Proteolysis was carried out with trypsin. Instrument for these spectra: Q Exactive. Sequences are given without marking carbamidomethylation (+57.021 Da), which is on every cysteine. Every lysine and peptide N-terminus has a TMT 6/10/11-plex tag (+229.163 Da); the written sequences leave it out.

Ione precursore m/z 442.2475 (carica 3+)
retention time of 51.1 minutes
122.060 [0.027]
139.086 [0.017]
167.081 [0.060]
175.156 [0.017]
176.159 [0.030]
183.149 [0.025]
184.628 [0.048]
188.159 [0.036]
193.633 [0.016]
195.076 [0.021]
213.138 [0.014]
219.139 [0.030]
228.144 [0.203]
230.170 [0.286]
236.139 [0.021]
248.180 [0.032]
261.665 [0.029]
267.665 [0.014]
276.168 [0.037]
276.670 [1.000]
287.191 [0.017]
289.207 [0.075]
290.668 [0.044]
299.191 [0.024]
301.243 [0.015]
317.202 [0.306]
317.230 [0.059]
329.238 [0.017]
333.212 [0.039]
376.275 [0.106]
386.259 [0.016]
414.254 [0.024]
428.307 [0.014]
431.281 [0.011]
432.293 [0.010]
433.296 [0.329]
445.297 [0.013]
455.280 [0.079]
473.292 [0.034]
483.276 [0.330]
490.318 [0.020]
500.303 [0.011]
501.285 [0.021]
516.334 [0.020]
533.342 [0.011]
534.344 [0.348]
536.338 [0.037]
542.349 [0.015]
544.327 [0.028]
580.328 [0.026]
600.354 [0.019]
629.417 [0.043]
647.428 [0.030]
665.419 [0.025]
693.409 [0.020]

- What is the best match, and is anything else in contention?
  SPS(ph)PLTGK 99%

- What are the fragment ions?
  230.170: whole tag
289.207: a1
317.202: b1
376.275: y1
386.259: a2
414.254: b2
433.296: y2
483.276: b3-H3PO4
516.334: y3-H2O
534.344: y3
580.328: b4-H3PO4
629.417: y4-H2O
647.428: y4
693.409: b5-H3PO4

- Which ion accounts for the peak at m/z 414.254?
  The m/z 414.254 peak is b2, meaning the first 2 residues (SP), charge 1+.